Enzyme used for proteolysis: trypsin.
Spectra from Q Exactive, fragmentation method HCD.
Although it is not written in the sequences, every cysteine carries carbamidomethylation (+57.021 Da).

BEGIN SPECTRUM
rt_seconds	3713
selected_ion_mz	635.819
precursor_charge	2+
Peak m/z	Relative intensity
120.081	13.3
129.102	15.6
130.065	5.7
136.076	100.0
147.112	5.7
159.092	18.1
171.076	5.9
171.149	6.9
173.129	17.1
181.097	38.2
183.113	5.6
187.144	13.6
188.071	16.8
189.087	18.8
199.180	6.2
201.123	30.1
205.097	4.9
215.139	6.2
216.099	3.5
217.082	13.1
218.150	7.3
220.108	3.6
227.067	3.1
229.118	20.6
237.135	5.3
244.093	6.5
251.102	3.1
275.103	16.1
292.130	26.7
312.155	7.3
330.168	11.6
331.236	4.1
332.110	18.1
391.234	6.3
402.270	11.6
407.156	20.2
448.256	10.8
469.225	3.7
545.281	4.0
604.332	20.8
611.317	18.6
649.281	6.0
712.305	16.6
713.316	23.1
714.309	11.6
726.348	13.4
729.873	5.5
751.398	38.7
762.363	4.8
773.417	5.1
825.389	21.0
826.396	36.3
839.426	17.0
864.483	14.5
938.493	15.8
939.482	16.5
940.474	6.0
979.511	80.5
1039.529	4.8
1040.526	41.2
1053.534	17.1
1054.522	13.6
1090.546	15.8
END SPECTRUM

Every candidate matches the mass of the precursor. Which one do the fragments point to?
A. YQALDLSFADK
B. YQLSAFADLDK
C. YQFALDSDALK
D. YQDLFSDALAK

YQDLFSDALAK, listed as D. b and y ion matches: 3 for A, 3 for B, 5 for C and 10 for D.

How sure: confident, 99%
Fragment annotation: immonium F 120.081, y(1)-H2O+ 129.102, immonium Y 136.076, y(1)+ 147.112, y(2)-NH3+ 201.123, internal-QD-CO 216.099, y(2)+ 218.150, internal-DL 229.118, internal-QD 244.093, b(2)-NH3+ 275.103, b(2)+ 292.130, y(3)+ 331.236, y(4)+ 402.270, b(3)+ 407.156, y(10)-H2O++ 545.281, y(6)+ 604.332, y(7)+ 751.398, y(8)+ 864.483, y(9)+ 979.511, y(10)-NH3+ 1090.546